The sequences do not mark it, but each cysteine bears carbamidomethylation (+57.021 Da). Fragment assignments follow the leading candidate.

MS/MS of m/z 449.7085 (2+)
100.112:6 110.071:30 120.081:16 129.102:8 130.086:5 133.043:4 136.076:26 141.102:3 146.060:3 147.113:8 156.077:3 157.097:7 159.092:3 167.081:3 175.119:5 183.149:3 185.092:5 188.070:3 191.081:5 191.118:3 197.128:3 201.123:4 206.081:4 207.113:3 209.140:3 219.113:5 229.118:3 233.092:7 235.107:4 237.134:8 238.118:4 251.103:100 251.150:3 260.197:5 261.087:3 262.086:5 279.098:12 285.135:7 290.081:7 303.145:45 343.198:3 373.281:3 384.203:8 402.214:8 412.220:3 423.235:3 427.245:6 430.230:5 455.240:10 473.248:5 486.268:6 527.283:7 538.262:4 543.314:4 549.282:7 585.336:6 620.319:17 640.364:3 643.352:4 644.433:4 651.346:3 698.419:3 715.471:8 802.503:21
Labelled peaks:
* 251.103 = a2
* 303.145 = y2
* 110.071 = Imm-H
* 136.076 = Imm-Y
* 620.319 = y5
* 120.081 = Imm-F
* 279.098 = b2
* 455.240 = int. AFVH
* 237.134 = int. VH
* 402.214 = y3
* 384.203 = y3-H2O
* 285.135 = y2-H2O
* 549.282 = y4
* 219.113 = int. AF
* 235.107 = int. YA
* 207.113 = int. YA-CO
* 191.118 = int. AF-CO
* 261.087 = b2-H2O
* 209.140 = int. VH-CO
Top candidate: DYAFVHF
How sure: 0.95
Next best: nothing close
Formula: C45H55N9O11; Theoretical neutral mass: 897.4021 Da; Matched intensity: 59%; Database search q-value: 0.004; Observed mass: 897.402 Da; Residues whose order the peaks leave open: D1-Y2, H6-F7

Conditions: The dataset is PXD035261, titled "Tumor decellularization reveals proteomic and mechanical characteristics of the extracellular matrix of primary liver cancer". The sample was sourced from Homo sapiens. The peptides come from proteins digested with trypsin. These are HCD spectra acquired on Orbitrap Fusion Lumos.